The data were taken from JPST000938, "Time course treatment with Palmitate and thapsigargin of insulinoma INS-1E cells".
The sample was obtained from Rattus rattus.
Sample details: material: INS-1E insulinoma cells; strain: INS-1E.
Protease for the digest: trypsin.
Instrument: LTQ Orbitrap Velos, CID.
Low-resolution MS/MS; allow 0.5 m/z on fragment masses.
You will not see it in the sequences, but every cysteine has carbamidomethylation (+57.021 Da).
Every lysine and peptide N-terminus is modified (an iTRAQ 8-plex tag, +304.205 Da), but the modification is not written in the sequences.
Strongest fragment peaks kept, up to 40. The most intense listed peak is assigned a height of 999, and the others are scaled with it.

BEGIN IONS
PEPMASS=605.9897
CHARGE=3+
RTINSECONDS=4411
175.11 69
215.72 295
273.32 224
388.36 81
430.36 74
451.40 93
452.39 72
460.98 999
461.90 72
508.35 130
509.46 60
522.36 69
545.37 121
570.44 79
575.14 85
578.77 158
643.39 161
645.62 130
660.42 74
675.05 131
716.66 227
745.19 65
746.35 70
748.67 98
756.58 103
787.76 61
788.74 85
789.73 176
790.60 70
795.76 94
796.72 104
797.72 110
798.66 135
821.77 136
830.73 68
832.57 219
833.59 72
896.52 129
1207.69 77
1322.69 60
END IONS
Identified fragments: y1+ (175.11), y3+ (430.36), y3++ (215.72), y4+ (545.37), y4++ (273.32), y5+ (660.42), y7++ (460.98), y9++ (575.14), y11++ (675.05), b5+ (896.52), b6++ (522.36), b7++ (578.77), b11++ (821.77), y5-NH3+ (643.39)
Rank 1: M(diox)LSLDFLDDVRR
How sure: 90%
Modifications: dioxidation on M1 | Formula: C71[13C]7H130N21[15N]O25S | Theoretical neutral mass: 1814.9503 Da | Precursor mass error: -1.7 ppm